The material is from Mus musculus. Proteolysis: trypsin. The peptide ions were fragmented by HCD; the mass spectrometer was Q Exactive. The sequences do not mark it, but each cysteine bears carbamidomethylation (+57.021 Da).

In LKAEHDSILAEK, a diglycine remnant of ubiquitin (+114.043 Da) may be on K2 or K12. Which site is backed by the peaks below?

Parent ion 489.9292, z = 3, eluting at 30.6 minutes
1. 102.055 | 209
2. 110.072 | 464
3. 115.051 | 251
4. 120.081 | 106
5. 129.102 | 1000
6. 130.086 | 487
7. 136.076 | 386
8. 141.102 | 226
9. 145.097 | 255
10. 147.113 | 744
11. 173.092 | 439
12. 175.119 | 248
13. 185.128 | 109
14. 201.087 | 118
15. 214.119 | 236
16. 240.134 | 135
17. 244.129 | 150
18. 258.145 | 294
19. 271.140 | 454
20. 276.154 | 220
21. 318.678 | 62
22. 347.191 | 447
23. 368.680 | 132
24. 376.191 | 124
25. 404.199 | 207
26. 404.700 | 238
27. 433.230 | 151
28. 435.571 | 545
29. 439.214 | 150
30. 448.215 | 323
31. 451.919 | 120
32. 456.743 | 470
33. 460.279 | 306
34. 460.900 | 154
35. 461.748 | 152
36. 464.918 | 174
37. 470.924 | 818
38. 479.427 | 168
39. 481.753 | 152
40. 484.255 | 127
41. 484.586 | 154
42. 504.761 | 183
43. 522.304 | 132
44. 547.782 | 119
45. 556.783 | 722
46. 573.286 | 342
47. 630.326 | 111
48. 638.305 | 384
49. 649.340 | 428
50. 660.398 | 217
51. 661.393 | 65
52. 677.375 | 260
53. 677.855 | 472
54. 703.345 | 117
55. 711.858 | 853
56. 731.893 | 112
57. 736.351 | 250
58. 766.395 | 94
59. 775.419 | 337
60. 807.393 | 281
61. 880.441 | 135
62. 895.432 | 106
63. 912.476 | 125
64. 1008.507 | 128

Site assignment: K2 (LK(gg)AEHDSILAEK). Checked against y(1) at 147.113, y(8)^2 at 456.743 and y(10)^2 at 556.783: K2 fits, no fit for K12.

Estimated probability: 0.99
Peaks accounted for:
* 147.113 = y(1)
* 276.154 = y(2)
* 347.191 = y(3)
* 460.279 = y(4)
* 660.398 = y(6)
* 775.419 = y(7)
* 912.476 = y(8)
* 456.743 = y(8)^2
* 556.783 = y(10)^2
* 677.855 = y(11)^2
* 404.700 = b(6)^2
* 895.432 = b(7)
* 448.215 = b(7)^2
* 1008.507 = b(8)
* 504.761 = b(8)^2
* 129.102 = y(1)-18
* 130.086 = y(1)-17
* 258.145 = y(2)-18
* 547.782 = y(10)-18^2
* 439.214 = b(7)-18^2
* 484.255 = parent-17^3
* 102.055 = imm. E
* 110.072 = imm. H
* 484.586 = parent-17^3 isotope